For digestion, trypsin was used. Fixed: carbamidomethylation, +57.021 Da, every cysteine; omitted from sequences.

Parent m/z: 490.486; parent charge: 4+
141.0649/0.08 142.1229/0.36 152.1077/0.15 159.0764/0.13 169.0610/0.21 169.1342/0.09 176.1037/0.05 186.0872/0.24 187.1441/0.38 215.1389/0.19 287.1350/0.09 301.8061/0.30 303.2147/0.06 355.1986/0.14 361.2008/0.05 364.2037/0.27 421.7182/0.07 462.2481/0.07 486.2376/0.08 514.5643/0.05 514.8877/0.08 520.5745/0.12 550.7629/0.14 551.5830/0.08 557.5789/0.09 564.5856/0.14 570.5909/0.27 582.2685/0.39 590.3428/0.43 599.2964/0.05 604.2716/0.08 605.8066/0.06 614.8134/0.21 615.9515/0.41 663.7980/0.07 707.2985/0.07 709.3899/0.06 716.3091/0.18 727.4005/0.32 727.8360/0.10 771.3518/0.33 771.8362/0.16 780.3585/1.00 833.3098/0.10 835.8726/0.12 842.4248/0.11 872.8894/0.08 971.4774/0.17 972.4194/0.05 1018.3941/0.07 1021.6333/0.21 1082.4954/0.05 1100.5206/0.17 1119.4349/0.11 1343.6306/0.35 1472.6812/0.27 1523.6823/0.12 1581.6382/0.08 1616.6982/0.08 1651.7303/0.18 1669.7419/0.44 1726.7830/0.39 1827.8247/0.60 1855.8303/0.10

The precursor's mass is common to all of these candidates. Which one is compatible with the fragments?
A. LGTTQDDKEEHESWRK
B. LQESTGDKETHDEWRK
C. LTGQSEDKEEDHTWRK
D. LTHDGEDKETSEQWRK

Answer: C (LTGQSEDKEEDHTWRK).

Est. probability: 0.99
Marked peaks:
  780.3585 y12^2
  1827.8247 y15-18
  1669.7419 y13-18
  590.3428 y4
  615.9515 y15^3
  582.2685 y14^3
  1726.7830 y14-18
  187.1441 a2
  1343.6306 y10
  771.3518 y12-18^2
  727.4005 y5
  364.2037 y5^2
  1472.6812 y11
  186.0872 int. GQ
  614.8134 y9^2
  215.1389 b2
  971.4774 y7
  1100.5206 y8
  771.8362 y12-17^2
  152.1077 y2^2
  550.7629 y8^2
  355.1986 y5-18^2
  159.0764 int. TG
  835.8726 y13-17^2
  520.5745 y12^3
  842.4248 y6
  727.8360 y11-18^2
  287.1350 int. TGQ
  141.0649 int. TG-18
  872.8894 y14^2
  486.2376 y7^2
  421.7182 y6^2
  709.3899 y5-18
  303.2147 y2
  605.8066 y9-18^2
  1082.4954 y8-18